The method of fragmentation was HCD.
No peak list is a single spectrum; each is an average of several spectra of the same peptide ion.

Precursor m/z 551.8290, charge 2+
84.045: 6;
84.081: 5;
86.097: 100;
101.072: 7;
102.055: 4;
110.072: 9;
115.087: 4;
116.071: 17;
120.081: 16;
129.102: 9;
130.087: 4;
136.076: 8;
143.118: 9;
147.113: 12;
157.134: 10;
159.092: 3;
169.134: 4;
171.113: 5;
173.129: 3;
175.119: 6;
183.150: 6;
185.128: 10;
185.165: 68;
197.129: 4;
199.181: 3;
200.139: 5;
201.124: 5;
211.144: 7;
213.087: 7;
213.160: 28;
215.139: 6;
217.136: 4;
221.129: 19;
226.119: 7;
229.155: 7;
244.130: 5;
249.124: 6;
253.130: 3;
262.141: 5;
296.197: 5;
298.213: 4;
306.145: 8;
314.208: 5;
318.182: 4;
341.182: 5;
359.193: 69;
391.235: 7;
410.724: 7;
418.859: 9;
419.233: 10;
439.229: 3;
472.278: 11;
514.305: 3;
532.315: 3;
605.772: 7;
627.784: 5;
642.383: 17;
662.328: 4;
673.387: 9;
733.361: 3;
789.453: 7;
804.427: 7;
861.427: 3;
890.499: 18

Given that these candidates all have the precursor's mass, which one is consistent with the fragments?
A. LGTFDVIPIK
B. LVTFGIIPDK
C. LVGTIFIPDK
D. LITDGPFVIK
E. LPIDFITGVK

B; LVTFGIIPDK. In terms of matched b and y ions, the counts are 3 for A, 9 for B, 6 for C, 1 for D and 2 for E.

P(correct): 99%
Assigned peaks: 147.113 y1 | 262.141 y2 | 359.193 y3 | 472.278 y4 | 642.383 y6 | 789.453 y7 | 890.499 y8 | 213.160 b2 | 314.208 b3 | 129.102 y1-H2O | 130.087 y1-NH3 | 244.130 y2-H2O | 341.182 y3-H2O | 296.197 b3-H2O | 185.165 a2 | 143.118 internal GI-CO | 171.113 internal GI | 173.129 internal VT-CO | 183.150 internal IP-CO | 201.124 internal VT | 211.144 internal IP | 213.087 internal PD | 221.129 internal TF-CO | 249.124 internal TF | 306.145 internal TFG | 318.182 internal FGI | 419.233 internal TFGI | 84.081 imm K-NH3 | 86.097 imm L/I | 120.081 imm F